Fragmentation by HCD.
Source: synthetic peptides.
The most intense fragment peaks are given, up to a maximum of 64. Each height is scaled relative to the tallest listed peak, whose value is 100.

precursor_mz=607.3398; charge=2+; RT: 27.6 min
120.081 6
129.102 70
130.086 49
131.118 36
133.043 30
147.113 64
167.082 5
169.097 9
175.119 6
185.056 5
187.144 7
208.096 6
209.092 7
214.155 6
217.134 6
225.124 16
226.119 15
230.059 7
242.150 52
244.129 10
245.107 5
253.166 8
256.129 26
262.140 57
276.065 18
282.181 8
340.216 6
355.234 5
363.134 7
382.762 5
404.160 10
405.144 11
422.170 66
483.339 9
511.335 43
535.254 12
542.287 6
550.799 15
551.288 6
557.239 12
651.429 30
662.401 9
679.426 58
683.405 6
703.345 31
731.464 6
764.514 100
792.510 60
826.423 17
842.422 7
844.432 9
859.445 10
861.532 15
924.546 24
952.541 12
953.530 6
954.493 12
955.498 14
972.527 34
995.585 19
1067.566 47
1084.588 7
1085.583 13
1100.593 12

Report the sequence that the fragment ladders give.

Neutral precursor mass: 1212.665 Da, from m/z 607.3398 at charge 2+.

Start at 19.018 (water plus a proton) and follow the y series from the C-terminus:
y1 147.113: +128.095 = K
y2 262.140: +115.027 = D
y3 422.170: +160.030 = C(+57.02)
y4 535.254: +113.084 = L/I
y6 703.345: +168.091 = tentatively A + P, order unknown
y7 859.445: +156.100 = R
y8 972.527: +113.082 = L/I
y9 1100.593: +128.066 = Q
MH+ - last y ion: 113.08 = L/I

b series | from N-terminus | start H+ (1.007):
b2 242.150: +241.143 = tentatively L/I + Q, order unknown
b3 355.234: +113.084 = L/I
b4 511.335: +156.101 = R
b6 679.426: +168.091 = tentatively A + P, order unknown
b7 792.510: +113.084 = L/I
b8 952.541: +160.031 = C(+57.02)
b9 1067.566: +115.025 = D
From the final b ion to the full peptide (MH+, water subtracted): 128.10 = K

That gives LQLR<168.091>LC[Carbamidomethyl]DK; these steps do not settle the rest. Mass does not tell L from I, so L stands for either.

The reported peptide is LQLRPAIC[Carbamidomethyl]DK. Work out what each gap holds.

Gap 168.091 -> PA (168.090)
Peptide mass: 1212.665 Da (calculated).

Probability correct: 0.99
Assigned peaks: 129.102 y1-18; 130.086 y1-17; 133.043 imm(C(cam)); 147.113 y1; 169.097 internal-PA; 214.155 a2; 225.124 b2-17; 242.150 b2; 244.129 y2-18; 262.140 y2; 276.065 internal-C[Carbamidomethyl]D; 282.181 internal-PAI; 340.216 b6^2; 355.234 b3; 404.160 y3-18; 405.144 y3-17; 422.170 y3; 483.339 a4; 511.335 b4; 535.254 y4; 542.287 y9-17^2; 550.799 y9^2; 557.239 internal-PAIC[Carbamidomethyl]D; 651.429 a6; 662.401 b6-17; 679.426 b6; 703.345 y6; 764.514 a7; 792.510 b7; 842.422 y7-17; 859.445 y7; 924.546 a8; 952.541 b8; 955.498 y8-17; 972.527 y8; 1067.566 b9; 1100.593 y9